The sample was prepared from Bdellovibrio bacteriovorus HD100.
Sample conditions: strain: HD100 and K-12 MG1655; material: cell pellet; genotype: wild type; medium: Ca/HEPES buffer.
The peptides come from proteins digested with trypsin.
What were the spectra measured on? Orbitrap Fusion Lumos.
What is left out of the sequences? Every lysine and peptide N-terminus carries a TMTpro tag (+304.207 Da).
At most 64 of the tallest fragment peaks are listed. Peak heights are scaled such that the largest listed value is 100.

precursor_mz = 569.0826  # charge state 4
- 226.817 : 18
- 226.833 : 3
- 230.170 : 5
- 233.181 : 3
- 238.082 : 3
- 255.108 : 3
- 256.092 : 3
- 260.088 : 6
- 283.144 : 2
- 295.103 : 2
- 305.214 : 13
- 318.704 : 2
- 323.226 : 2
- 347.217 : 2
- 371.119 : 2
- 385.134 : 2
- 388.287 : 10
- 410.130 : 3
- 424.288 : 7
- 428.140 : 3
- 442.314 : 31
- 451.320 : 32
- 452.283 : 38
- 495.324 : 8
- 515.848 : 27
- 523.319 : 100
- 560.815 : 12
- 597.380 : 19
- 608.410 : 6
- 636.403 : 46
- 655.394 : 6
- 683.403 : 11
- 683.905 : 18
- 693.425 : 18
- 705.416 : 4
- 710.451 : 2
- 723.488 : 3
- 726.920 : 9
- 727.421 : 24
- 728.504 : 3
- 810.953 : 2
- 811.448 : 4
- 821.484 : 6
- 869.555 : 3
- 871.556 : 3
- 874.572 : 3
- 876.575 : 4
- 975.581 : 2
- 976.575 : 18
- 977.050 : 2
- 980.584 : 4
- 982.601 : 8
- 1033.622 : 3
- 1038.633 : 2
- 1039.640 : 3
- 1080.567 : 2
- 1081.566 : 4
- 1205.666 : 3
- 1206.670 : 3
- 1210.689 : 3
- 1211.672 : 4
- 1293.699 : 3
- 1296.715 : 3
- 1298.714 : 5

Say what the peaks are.
451.320	y1 +K
442.314	y2^2+ +K
515.848	y3^2+ +F
597.380	y4^2+ +Y
683.403	y6^2+ +GD
726.920	y7^2+ +S
452.283	b1 +F
523.319	b2 +A
636.403	b3 +I
693.425	b4 +G
821.484	b5 +Q
1080.567	b8 +SGD
810.953	y9-NH3^2+
424.288	a1
495.324	a2
608.410	a3
260.088	internal-SGD
305.214	intact tag
683.905	y6^2+ isotope
811.448	y9-NH3^2+ isotope

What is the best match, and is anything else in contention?
FAIGQSGDYFKK
Est. probability: 99%

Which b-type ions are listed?
b1, b2, b3, b4, b5 and b8.